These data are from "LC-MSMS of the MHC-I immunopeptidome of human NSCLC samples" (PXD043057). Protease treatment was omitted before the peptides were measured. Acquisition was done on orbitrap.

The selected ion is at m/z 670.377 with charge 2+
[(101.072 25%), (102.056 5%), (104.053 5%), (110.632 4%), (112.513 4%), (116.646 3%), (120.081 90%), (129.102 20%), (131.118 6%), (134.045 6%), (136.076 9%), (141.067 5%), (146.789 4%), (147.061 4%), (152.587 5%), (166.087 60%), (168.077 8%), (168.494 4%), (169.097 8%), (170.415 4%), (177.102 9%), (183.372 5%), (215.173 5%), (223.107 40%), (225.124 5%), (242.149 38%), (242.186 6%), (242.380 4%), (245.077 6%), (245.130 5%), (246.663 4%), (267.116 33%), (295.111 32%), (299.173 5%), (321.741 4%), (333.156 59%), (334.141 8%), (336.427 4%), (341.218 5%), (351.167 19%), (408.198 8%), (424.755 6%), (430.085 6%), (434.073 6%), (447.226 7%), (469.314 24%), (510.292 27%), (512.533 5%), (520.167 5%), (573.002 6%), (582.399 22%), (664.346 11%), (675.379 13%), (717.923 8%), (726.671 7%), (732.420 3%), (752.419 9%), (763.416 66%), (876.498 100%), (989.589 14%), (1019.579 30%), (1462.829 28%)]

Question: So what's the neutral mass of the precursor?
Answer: 1338.739 Da; that is (m/z − 1.00728) times 2.

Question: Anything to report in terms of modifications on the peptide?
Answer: No, nothing to report.

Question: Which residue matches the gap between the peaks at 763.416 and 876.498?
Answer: That is a gap of 113.082, so it matches leucine or isoleucine (L/I) (residue mass 113.084).

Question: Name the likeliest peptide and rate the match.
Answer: MYIKQVIIQGF - confident

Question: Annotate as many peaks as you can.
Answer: [(166.087, "y1+"), (223.107, "y2+"), (351.167, "y3+"), (295.111, "b2+"), (408.198, "b3+"), (664.346, "b5+"), (763.416, "b6+"), (876.498, "b7+"), (989.589, "b8+"), (333.156, "y3-H2O+"), (334.141, "y3-NH3+"), (447.226, "y4-NH3+"), (267.116, "a2+"), (242.149, "IQ internal"), (242.186, "IK internal"), (299.173, "IQG internal"), (341.218, "QVI internal"), (469.314, "IKQV internal"), (101.072, "immonium Q"), (104.053, "immonium M"), (120.081, "immonium F"), (136.076, "immonium Y")]